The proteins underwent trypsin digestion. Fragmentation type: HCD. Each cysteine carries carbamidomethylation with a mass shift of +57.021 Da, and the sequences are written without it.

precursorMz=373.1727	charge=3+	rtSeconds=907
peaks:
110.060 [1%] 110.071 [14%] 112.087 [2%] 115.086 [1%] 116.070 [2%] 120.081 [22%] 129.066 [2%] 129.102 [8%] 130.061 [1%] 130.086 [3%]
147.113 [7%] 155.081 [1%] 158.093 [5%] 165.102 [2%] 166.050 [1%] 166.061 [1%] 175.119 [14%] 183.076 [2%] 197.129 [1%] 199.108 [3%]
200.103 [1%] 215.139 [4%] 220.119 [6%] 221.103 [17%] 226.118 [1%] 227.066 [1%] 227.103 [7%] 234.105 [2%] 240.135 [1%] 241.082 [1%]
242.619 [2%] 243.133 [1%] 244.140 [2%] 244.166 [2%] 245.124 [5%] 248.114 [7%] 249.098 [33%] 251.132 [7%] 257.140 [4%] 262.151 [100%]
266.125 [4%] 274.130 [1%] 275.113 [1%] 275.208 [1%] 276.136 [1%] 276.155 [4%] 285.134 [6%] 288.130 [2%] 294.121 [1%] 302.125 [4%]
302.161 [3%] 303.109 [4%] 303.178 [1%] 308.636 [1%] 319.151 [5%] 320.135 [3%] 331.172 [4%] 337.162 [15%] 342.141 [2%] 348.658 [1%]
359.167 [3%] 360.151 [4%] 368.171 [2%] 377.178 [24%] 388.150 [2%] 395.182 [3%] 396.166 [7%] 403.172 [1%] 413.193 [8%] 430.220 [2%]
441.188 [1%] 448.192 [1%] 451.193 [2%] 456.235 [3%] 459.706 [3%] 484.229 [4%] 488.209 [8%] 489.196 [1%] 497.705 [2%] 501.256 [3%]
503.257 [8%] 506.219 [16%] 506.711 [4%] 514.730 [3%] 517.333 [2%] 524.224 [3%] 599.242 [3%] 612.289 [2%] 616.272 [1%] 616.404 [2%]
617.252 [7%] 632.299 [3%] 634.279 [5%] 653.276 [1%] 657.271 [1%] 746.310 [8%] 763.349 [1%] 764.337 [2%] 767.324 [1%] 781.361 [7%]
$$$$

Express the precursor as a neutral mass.
1116.496 Da, where the mass equals 3 times (m/z − 1.00728).

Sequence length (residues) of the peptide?
9 residues in total.

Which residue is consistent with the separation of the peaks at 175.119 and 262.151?
Peak-to-peak difference 87.032; matches serine (S), residue mass 87.032.

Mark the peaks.
ion	m/z
y1 +R	175.119
y2 +S	262.151
y3 +N[Deamidated]	377.178
y4 +E	506.219
y5 +Q	634.279
y7++ +HF	459.706
b2 +AQ	200.103
b3 +H	337.162
b4 +F	484.229
b4++	242.619
b5 +Q	612.289
y1-NH3	158.093
y2-H2O	244.140
y2-NH3	245.124
y3-H2O	359.167
y3-NH3	360.151
y4-H2O	488.209
y4-NH3	489.196
y5-H2O	616.272
y5-NH3	617.252
y5-H2O++	308.636
y7-NH3++	451.193
y8-H2O++	514.730
b2-NH3	183.076
b3-H2O	319.151
b3-NH3	320.135
b4-NH3++	234.105
a4	456.235
int HF-CO	257.140
int QH	266.125
int FQ	276.136
int HF	285.134
int QHF	413.193
imm(H)	110.071
imm(R-NH3)	112.087
imm(F)	120.081

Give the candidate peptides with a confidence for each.
  AQHFQEN[Deamidated]SR [0.99]

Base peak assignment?
Peak m/z 262.151 -> y2: the last 2 residues (SR), charge 1+.

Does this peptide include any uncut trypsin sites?
Missed cleavages: none.

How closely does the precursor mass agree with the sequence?
The expected m/z is 373.1722, making the error +1.3 ppm.

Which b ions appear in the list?
b2, b3, b4 and b5.